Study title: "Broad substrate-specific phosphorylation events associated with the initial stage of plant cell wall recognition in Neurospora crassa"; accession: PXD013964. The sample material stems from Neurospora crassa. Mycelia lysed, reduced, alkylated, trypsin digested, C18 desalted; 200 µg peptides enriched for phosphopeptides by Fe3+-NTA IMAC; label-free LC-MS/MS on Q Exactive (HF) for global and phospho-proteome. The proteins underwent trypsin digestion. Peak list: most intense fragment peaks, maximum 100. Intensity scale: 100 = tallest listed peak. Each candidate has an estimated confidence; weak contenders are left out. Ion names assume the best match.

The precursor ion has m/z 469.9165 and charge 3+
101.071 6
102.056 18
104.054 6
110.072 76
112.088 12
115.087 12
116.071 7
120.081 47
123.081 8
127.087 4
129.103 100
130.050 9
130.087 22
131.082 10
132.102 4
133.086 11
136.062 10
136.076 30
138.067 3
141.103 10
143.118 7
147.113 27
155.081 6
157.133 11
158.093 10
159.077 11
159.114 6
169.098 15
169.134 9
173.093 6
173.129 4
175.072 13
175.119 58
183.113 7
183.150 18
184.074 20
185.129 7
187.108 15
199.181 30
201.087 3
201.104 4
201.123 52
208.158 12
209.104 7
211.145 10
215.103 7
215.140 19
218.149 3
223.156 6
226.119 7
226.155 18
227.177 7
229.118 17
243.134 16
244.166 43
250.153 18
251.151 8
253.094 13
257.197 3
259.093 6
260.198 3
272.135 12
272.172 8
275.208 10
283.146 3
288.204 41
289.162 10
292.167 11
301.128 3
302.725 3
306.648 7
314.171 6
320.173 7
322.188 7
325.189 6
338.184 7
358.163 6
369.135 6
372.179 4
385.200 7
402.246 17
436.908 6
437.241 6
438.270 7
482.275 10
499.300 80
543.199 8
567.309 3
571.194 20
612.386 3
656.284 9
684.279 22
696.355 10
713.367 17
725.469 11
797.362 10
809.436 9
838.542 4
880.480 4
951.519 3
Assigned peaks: 129.103 is y1-H2O; 136.076 is imm. Y; 147.113 is y1; 130.087 is y1-NH3; 102.056 is imm. E; 187.108 is a2; 275.208 is y2; 696.355 is y5; 809.436 is y6; 215.103 is b2; 438.270 is y3; 880.480 is y7; 951.519 is y8; 567.309 is y4; 257.197 is y2-H2O
Peptide call: VDLEAAIEEYKK 90%
Calculated mass: 1406.7293 Da
Precursor mass error: -1.2 ppm
Intensity explained: 19%
Bonds covered: 9 of 11
Protein match: Elongation factor 1-gamma (NCU03826, Q7S7R7)
Taxon: Neurospora crassa
Residues whose order the peaks leave open: V1-D2, L3-E4